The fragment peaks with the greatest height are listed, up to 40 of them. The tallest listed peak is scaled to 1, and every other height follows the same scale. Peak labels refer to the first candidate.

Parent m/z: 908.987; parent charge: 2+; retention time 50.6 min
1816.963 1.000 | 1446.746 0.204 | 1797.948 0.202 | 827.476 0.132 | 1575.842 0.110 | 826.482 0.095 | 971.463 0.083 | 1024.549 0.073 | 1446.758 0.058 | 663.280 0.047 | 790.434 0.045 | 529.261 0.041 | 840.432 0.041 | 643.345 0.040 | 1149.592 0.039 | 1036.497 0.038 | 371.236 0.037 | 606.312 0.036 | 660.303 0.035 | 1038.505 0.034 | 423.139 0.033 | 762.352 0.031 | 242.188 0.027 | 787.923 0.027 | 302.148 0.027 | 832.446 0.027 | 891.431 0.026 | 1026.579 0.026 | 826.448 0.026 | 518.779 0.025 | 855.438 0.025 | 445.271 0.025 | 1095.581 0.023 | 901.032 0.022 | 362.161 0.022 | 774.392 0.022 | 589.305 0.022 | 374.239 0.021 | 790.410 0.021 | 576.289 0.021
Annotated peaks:
371.24  b3
606.31  y5
660.30  y6-NH3
787.92  y14(2+)
790.43  y7
1036.50  y9
1149.59  y10
1446.75  y13
Top hit: ELKPISLMDLATVC[+57.0215]AR
Probability: 90%
Other candidates: none
PTMs: carbamidomethylation on C14
Chemical formula: C78H137N21O24S2
Share of listed intensity explained: 16%
Bonds covered: 6 of 15
Order not shown by the fragments: E1-L2, P4-S6, M8-D9, L10-A11, T12-R16

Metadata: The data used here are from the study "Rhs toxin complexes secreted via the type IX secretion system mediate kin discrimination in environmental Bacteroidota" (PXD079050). The material is from Chryseobacterium nematophagum. Conditions of this sample: material: culture supernatant (secreted proteins); genotype: wild type; time: overnight culture; extract: TCA precipitation. The proteins had been digested by trypsin. Measured on timsTOF HT.